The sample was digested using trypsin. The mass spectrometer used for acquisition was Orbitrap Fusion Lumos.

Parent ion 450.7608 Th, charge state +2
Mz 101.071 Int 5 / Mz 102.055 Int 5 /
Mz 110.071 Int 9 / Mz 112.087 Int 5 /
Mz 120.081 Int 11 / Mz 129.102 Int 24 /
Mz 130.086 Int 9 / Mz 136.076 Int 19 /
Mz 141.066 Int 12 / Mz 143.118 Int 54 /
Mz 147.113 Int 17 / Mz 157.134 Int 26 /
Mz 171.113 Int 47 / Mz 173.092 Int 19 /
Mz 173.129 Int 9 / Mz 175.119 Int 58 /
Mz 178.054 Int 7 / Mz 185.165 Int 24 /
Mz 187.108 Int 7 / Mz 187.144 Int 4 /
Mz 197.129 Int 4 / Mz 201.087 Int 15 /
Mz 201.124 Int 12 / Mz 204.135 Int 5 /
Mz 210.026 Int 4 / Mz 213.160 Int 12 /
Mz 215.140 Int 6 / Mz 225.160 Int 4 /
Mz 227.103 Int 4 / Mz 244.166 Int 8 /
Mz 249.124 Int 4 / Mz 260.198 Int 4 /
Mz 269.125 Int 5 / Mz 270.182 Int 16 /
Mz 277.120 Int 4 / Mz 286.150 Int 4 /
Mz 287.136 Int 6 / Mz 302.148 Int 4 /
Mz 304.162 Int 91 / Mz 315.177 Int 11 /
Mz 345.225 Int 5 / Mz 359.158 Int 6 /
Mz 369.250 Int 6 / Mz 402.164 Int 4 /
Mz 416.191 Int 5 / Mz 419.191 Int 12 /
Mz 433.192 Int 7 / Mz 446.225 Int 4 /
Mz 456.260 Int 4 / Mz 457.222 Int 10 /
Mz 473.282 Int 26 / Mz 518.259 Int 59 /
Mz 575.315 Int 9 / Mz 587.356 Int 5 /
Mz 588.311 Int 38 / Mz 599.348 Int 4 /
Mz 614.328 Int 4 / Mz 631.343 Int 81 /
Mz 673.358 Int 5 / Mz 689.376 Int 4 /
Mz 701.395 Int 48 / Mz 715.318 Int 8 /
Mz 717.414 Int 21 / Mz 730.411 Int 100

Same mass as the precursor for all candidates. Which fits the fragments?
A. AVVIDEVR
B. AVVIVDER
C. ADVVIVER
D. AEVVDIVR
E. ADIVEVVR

Best fit: B

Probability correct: 99%
Annotated peaks: imm(E) = 102.06, imm(R-NH3) = 112.09, a2 = 143.12, b2 = 171.11, y1 = 175.12, int VI-CO = 185.17, int VI = 213.16, b3 = 270.18, y2-H2O = 286.15, y2-NH3 = 287.14, y2 = 304.16, y3-NH3 = 402.16, y3 = 419.19, y4 = 518.26, y5 = 631.34, y6 = 730.41